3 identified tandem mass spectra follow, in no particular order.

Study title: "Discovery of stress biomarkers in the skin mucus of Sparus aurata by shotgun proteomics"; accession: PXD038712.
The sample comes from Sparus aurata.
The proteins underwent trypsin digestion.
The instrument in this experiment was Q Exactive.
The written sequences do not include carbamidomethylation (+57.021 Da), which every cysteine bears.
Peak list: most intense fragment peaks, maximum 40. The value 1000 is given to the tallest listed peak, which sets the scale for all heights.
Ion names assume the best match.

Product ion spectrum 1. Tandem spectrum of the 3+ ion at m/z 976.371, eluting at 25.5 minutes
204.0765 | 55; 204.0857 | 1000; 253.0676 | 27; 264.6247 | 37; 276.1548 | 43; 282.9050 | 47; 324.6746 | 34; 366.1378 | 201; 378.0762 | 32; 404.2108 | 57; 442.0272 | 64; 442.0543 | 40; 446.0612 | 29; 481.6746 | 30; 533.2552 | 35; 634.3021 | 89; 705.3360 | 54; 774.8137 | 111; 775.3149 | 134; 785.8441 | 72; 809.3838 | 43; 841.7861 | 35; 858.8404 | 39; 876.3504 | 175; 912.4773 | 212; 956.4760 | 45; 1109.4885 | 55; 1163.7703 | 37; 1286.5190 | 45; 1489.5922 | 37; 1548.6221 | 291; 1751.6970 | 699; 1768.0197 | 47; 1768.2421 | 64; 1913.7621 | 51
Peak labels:
* 204.0857 = HexNAc
* 276.1548 = y2
* 366.1378 = HexHexNAc
* 404.2108 = y3
* 533.2552 = y4
* 634.3021 = y5
* 705.3360 = y6
* 774.8137 = Y0++
* 775.3149 = Y0++ iso1
* 876.3504 = Y1++
* 1286.5190 = y11
* 1548.6221 = Y0
* 1751.6970 = Y1
Match: FDGCYSN[+1378.4757]ATEQEK
ID confidence: 0.90
Matched intensity: 72%
Cleavages seen: 6 of 12
Order not fixed by the main ion series: F1-D2, G3-N7, E12-K13

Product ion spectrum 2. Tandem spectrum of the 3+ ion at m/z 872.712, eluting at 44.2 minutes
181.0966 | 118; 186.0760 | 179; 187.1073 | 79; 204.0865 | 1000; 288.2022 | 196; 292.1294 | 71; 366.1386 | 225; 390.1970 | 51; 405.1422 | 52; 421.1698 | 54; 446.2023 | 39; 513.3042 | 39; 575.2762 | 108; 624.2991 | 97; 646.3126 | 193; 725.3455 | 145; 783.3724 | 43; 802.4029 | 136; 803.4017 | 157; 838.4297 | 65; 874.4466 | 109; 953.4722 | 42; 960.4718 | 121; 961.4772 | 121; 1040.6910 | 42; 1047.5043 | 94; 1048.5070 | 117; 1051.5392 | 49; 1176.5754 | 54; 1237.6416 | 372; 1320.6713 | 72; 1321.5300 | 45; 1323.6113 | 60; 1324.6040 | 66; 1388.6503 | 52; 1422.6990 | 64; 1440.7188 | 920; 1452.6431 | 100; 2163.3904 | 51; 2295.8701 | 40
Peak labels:
* 186.0760 = HexNAc-H2O
* 187.1073 = b2
* 204.0865 = HexNAc
* 366.1386 = HexHexNAc
* 390.1970 = y3
* 513.3042 = b5
* 624.2991 = y5
* 725.3455 = y6
* 838.4297 = y7
* 1051.5392 = y9
* 1237.6416 = Y0
* 1440.7188 = Y1
Match: SVVN[+1378.4757]ITAYNEK
ID confidence: 0.90
Matched intensity: 57%
Cleavages seen: 5 of 10
Order not fixed by the main ion series: S1-V2, V3-N4, A7-Y8, N9-K11

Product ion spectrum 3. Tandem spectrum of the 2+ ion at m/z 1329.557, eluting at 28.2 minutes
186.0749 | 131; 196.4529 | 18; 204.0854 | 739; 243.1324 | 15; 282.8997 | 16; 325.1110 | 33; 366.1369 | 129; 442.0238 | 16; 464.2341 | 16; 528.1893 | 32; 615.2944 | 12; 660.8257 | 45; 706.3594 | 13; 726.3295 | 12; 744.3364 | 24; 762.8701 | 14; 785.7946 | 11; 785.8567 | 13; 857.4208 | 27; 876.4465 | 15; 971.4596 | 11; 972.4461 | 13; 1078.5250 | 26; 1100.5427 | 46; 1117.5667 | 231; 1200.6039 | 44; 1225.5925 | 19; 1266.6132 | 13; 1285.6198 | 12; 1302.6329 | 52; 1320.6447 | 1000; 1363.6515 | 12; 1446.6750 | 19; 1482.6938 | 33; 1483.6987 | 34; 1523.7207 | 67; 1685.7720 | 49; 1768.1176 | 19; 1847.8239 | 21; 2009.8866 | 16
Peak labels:
* 186.0749 = HexNAc-H2O
* 204.0854 = HexNAc
* 243.1324 = b2
* 366.1369 = HexHexNAc
* 528.1893 = Hex2HexNAc
* 615.2944 = b6
* 660.8257 = Y1++
* 726.3295 = b7-H2O
* 744.3364 = b7
* 857.4208 = b8
* 971.4596 = b9
* 1117.5667 = Y0
* 1320.6447 = Y1
* 1523.7207 = Y2
* 1685.7720 = Y3
* 1847.8239 = Y4
* 2009.8866 = Y5
Match: LEGSEVELN[+1540.5285]K
ID confidence: 0.90
Matched intensity: 83%
Cleavages seen: 5 of 9
Order not fixed by the main ion series: L1-E2, G3-V6